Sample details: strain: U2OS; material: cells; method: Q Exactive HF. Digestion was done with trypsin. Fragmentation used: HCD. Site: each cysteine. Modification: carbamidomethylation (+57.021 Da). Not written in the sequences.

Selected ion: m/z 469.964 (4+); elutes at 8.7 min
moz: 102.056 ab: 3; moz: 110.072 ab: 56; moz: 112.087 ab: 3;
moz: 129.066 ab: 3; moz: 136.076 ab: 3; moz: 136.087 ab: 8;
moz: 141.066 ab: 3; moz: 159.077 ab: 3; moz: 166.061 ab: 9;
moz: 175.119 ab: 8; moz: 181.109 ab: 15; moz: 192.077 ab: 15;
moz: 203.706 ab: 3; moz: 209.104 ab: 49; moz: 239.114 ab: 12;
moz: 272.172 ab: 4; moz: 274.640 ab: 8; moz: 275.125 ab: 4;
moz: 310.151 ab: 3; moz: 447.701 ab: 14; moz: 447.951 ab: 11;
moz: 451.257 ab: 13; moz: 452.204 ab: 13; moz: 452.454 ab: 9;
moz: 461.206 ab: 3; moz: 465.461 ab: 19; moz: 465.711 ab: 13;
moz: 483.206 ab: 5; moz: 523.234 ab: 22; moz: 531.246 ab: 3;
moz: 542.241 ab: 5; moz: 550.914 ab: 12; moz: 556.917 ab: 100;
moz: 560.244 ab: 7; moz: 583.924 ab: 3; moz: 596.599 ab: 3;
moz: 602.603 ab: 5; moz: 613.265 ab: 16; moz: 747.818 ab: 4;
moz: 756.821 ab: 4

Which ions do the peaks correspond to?
175.119 → y1
274.640 → y4^2
483.206 → y8^2
613.265 → y10^2
523.234 → y13^3
556.917 → y14^3
602.603 → y15^3
452.204 → y15^4
209.104 → b2
310.151 → b3
531.246 → y4-NH3
181.109 → a2
465.461 → precursor-H2O^4
465.711 → precursor-NH3^4
141.066 → int. TG-H2O
159.077 → int. TG
239.114 → int. HT
102.056 → Imm-E
110.072 → Imm-H
112.087 → Imm-R-NH3
136.076 → Imm-Y
452.454 → y15^4 iso1

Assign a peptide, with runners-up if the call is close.
AHTGERPYACGECGRR (secure, 99%)